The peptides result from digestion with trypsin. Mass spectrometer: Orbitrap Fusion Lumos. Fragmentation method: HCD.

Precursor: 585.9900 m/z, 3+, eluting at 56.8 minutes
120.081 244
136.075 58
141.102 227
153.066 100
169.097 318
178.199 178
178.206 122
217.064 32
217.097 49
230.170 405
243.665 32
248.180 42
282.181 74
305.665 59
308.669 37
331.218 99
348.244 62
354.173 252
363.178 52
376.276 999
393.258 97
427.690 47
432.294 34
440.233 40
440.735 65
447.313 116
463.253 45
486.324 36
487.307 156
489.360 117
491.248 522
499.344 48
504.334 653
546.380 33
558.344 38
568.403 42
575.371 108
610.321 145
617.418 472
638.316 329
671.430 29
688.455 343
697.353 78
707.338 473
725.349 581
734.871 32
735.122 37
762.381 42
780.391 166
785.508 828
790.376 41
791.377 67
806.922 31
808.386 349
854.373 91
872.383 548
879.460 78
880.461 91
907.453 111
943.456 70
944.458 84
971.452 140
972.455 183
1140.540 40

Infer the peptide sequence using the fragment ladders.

Given a precursor m/z of 585.9900 and a charge of 3+, the neutral mass equals 1754.948 Da.

y series, read from the C-terminus, starting from water plus a proton (19.018):
y1 376.276: +357.258 = K(+229.16)
y2 504.334: +128.058 = Q
y3 617.418: +113.084 = L/I
y4 688.455: +71.037 = A
y5 785.508: +97.053 = P
Interval from the last y ion to the full peptide (MH+): 970.45 = an open gap

Take a proton (1.007) as the start and read the b series from the N-terminus:
b1 331.218: +330.211 = T with the terminal +229.16
b2 491.248: +160.030 = C(+57.02)
b3 638.316: +147.068 = F
b4 725.349: +87.033 = S
b5 872.383: +147.034 = M(+15.99)
b6 971.452: +99.069 = V

The peptide matched here is (tmt)-TC(cam)FSM(ox)VPALQK(tmt); its mass is calculated as 1754.946 Da. Note that the steps do not separate L from I.

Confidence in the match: 0.99
Labelled peaks:
120.081	imm(F)
141.102	int(PA-CO)
169.097	int(PA)
230.170	cleaved tag
282.181	int(PAL)
331.218	b1
376.276	y1
393.258	y5 2+
463.253	a2
486.324	y2-H2O
487.307	y2-NH3
491.248	b2
504.334	y2
610.321	a3
617.418	y3
638.316	b3
671.430	y4-NH3
688.455	y4
697.353	a4
707.338	b4-H2O
725.349	b4
785.508	y5
808.386	b5-CH4SO
854.373	b5-H2O
872.383	b5
907.453	b6-CH4SO
943.456	a6
971.452	b6